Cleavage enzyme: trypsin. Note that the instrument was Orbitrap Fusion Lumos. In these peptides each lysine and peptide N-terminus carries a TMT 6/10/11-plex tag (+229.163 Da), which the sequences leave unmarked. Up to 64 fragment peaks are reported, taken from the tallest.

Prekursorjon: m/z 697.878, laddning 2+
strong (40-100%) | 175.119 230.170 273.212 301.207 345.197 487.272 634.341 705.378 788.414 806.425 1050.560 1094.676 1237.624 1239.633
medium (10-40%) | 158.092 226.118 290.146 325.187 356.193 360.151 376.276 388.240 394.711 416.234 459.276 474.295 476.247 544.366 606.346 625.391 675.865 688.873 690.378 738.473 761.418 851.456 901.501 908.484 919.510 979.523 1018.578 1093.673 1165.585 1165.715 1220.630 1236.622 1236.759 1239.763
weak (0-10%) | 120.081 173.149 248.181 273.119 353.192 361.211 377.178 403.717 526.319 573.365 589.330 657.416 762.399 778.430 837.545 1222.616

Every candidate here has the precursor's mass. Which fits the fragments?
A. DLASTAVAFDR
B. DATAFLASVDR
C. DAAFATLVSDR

C
Ion types: b and y; matched: 5 for A, 9 for B and 19 for C.

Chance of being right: 99%
Matched peaks: 120.081 [F immonium], 158.092 [y1-NH3], 175.119 [y1], 230.170 [whole tag], 273.119 [y2-NH3], 290.146 [y2], 345.197 [b1], 360.151 [y3-NH3], 377.178 [y3], 388.240 [a2], 416.234 [b2], 459.276 [a3], 476.247 [y4], 487.272 [b3], 589.330 [y5], 606.346 [a4], 634.341 [b4], 688.873 [p-H2O^2+], 690.378 [y6], 705.378 [b5], 761.418 [y7], 778.430 [a6], 788.414 [b6-H2O], 806.425 [b6], 901.501 [b7-H2O], 908.484 [y8], 919.510 [b7], 979.523 [y9], 1018.578 [b8], 1050.560 [y10], 1220.630 [b10]